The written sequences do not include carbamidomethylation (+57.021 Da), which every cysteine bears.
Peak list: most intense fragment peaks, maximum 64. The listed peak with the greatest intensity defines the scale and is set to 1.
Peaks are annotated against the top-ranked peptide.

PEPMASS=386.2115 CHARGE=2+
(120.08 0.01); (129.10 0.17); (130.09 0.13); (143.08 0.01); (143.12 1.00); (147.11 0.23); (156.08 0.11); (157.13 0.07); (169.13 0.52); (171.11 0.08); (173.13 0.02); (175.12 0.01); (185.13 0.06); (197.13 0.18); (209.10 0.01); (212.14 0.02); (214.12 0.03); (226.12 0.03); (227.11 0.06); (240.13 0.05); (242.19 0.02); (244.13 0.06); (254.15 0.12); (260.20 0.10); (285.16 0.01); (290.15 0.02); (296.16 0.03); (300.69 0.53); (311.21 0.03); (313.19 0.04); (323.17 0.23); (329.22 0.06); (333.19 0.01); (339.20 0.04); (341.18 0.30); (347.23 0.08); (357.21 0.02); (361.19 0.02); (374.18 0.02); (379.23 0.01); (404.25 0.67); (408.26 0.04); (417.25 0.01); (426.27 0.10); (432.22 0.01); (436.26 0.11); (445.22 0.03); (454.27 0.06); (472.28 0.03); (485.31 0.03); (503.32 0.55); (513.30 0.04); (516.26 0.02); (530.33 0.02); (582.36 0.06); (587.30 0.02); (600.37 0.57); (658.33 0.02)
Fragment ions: 156.08 y1 +H; 227.11 y2 +A; 374.18 y3 +F; 445.22 y4 +A; 516.26 y5 +A; 587.30 y6 +A; 658.33 y7 +A; 185.13 b2 +LA; 209.10 y2-H2O; 157.13 a2; 120.08 F immonium
Likeliest peptide: LAAAAFAH
Confidence in the match: 90%
PTMs: none
Molecular formula: C36H54N10O9
Mass error: +1.2 ppm
Intensity explained: 6%
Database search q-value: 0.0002
Precursor neutral mass: 770.408 Da
Peptide ends: one end was not made by the enzyme
Order not fixed by the main ion series: none

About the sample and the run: Organism of origin: Moorella thermoacetica ATCC 39073. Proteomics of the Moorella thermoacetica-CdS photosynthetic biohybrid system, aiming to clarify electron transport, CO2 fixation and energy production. Sample conditions: strain: ATCC 39073. Proteins were digested with trypsin. Setup: Orbitrap Fusion Lumos, HCD.